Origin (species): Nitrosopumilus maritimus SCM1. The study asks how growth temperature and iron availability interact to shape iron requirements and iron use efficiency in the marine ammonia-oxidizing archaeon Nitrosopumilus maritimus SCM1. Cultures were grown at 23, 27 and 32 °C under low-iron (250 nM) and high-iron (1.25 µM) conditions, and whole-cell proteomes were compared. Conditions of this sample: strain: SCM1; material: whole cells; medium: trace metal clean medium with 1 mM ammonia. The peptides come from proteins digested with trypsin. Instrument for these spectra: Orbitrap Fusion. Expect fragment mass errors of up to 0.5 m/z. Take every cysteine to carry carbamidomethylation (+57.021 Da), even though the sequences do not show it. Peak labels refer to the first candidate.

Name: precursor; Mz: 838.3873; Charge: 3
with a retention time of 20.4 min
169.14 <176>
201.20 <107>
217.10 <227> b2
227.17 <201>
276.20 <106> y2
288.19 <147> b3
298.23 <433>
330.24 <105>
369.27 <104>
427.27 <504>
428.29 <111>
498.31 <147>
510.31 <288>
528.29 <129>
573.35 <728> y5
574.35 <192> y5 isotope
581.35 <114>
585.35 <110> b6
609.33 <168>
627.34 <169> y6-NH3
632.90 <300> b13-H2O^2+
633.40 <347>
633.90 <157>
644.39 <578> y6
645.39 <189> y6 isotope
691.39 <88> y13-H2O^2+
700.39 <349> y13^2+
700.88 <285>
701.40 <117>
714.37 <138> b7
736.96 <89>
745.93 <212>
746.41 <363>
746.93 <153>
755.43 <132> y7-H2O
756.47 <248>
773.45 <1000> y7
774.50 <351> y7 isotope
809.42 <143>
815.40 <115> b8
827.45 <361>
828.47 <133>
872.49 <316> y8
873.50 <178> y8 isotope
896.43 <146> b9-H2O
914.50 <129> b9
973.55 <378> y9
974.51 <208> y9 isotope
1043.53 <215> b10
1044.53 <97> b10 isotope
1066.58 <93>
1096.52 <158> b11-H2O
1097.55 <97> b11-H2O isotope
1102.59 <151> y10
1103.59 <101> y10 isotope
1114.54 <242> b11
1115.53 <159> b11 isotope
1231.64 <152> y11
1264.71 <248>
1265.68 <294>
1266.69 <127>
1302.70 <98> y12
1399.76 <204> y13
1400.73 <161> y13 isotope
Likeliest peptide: SEAPAEETVEAPAEETVEAPAEEK, firm, 99%
Chemical formula: C105H165N25O46
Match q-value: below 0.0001
Species: Nitrosopumilus maritimus
Order not fixed by the main ion series: S1-E2, P4-E6, P20-E22, E23-K24